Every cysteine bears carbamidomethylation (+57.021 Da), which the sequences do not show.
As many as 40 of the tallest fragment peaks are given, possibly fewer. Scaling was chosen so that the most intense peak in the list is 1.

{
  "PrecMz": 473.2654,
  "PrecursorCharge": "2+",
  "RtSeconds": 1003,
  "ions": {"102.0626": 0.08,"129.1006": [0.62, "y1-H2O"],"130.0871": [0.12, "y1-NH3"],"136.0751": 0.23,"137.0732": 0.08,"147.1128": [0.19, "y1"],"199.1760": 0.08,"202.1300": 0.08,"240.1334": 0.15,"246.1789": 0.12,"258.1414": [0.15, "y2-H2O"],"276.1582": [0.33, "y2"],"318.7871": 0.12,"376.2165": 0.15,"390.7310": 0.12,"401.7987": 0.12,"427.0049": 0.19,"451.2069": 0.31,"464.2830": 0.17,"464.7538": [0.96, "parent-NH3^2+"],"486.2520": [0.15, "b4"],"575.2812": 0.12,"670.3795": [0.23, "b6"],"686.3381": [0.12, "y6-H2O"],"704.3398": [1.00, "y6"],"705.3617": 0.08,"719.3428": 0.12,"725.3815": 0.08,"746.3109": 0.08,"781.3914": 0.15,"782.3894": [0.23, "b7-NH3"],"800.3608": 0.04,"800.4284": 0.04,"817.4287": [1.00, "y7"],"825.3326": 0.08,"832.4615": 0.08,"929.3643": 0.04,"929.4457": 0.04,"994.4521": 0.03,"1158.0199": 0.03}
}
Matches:
#1 KIEDAIEK (high)
Modified residues: none; Elemental formula: C41H72N10O15; Precursor error: -1.7 ppm; Intensity explained: 63%; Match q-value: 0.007; Protein match: Heat shock protein 70 family protein (CEY00_Acc27707, A0A2R6PLZ7); Position in protein: 575-582; Neutral mass: 944.516 Da

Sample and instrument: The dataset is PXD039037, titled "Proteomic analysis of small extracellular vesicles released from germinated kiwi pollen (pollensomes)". Taxonomy: Actinidia chinensis. EVs pelleted by ultracentrifugation (100000 g) from germination medium, lysed in RIPA, S-trap trypsin digestion, RP-HPLC (C18 microflow) on TripleTOF 6600+, data-dependent acquisition (Top 30). The protease used was trypsin. The spectra were recorded on TripleTOF 6600.